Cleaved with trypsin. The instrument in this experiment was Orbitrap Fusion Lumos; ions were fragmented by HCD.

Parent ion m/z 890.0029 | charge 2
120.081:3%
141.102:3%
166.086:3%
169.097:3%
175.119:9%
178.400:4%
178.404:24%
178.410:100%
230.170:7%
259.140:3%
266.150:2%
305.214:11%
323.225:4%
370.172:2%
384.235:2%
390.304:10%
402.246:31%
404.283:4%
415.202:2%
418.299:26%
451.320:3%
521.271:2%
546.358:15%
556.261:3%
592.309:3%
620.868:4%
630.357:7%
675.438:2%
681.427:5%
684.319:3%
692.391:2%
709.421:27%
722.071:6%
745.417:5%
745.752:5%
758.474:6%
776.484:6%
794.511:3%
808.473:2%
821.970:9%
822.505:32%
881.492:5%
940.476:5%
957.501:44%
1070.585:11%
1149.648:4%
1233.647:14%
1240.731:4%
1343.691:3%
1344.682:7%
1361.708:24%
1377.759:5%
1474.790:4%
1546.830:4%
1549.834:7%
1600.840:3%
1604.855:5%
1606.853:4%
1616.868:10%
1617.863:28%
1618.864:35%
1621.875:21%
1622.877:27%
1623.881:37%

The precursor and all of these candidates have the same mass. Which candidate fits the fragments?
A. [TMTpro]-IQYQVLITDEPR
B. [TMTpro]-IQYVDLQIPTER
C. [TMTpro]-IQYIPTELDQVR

Answer: C ([TMTpro]-IQYIPTELDQVR).

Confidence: high, 99%
Peaks accounted for:
175.119  y1
402.246  y3
630.357  y5
957.501  y8
1070.585  y9
1233.647  y10
1361.708  y11
418.299  b1
546.358  b2
709.421  b3
822.505  b4
1149.648  b7
1377.759  b9
384.235  y3-H2O
940.476  y8-NH3
1343.691  y11-H2O
1344.682  y11-NH3
692.391  b3-NH3
390.304  a1
681.427  a3
794.511  a4
881.492  p-NH3 2+
556.261  int PTELD
684.319  int PTELDQ
305.214  intact tag